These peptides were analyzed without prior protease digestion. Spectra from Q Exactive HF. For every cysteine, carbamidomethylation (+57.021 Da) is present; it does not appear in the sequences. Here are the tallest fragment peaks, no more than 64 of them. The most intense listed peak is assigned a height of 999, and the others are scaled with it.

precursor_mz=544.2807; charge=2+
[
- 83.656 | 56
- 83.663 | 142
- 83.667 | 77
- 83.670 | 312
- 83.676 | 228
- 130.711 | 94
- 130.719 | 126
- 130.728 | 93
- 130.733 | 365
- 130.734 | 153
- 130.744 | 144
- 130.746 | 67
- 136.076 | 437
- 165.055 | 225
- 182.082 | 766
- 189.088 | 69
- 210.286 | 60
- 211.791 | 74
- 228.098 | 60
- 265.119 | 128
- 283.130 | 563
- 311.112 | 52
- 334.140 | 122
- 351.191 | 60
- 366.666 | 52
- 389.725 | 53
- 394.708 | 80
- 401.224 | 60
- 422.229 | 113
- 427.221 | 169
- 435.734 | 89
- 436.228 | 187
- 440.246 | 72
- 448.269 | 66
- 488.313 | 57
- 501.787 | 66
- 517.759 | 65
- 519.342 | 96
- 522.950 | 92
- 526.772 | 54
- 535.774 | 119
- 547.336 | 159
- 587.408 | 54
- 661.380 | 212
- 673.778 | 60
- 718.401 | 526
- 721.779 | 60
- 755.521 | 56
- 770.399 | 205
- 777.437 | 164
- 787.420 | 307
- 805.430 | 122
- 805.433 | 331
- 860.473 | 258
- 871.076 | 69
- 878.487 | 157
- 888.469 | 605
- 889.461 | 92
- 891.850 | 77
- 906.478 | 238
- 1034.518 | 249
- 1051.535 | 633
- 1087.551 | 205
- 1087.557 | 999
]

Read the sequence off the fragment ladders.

The precursor has m/z 544.2807 and charge 2+, which gives a neutral mass of 1086.547 Da.

b series from the N-terminal end, starting value H+ (1.007):
b(n) 448.269: +447.262 = a gap that this step does not resolve
b(n) 547.336: +99.067 = V
b(n) 661.380: +114.044 = N
b(n) 718.401: +57.021 = G
b(n) 805.433: +87.032 = S
b(n) 906.478: +101.045 = T
Mass difference, last b ion to MH+ minus H2O: 163.07 = Y

These steps get as far as [447.262]VNGSTY, leaving the gaps open.

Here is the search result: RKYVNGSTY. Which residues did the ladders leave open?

Gap 447.262 -> RKY (447.259)
Calculated mass 1086.546 Da; observed 1086.547 Da.

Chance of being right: 99%
Peaks accounted for:
* 136.076 = imm. Y
* 182.082 = y1
* 265.119 = y2-H2O
* 283.130 = y2
* 351.191 = b6-NH3 2+
* 394.708 = b7-NH3 2+
* 448.269 = b3
* 519.342 = a4
* 547.336 = b4
* 661.380 = b5
* 718.401 = b6
* 777.437 = a7
* 787.420 = b7-H2O
* 805.433 = b7
* 878.487 = a8
* 888.469 = b8-H2O
* 889.461 = b8-NH3
* 906.478 = b8
* 1087.557 = precursor